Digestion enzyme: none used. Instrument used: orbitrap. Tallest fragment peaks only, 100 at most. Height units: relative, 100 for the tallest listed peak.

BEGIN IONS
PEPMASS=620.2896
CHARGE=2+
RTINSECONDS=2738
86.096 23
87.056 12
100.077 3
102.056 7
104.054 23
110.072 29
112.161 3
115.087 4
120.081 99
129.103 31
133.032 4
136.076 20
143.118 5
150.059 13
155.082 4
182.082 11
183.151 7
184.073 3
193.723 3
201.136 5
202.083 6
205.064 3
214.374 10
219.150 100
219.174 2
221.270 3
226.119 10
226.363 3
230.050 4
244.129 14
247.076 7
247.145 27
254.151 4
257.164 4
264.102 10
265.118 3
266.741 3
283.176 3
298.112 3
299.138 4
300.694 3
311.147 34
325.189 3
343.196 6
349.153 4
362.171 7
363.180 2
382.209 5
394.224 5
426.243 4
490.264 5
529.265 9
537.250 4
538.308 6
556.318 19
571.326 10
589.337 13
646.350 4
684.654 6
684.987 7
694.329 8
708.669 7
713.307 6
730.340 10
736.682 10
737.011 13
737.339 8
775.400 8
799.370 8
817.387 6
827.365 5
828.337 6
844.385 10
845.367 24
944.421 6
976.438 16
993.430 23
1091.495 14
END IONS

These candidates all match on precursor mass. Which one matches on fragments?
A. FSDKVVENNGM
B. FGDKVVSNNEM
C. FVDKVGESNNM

Answer: C, FVDKVGESNNM. Series b and y, matched ions: 1 for A, 2 for B and 9 for C.

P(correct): 0.99
Peaks accounted for:
| m/z | ion |
|---|---|
| 87.056 | imm. N |
| 102.056 | imm. E |
| 104.054 | imm. M |
| 120.081 | imm. F |
| 150.059 | y1 |
| 184.073 | int. SN-H2O |
| 202.083 | int. SN |
| 219.150 | a2 |
| 244.129 | int. DK |
| 247.076 | y2-NH3 |
| 247.145 | b2 |
| 264.102 | y2 |
| 343.196 | int. VDK |
| 362.171 | b3 |
| 490.264 | b4 |
| 537.250 | b10-NH3 2+ |
| 571.326 | b5-H2O |
| 589.337 | b5 |
| 646.350 | b6 |
| 775.400 | b7 |
| 993.430 | y9 |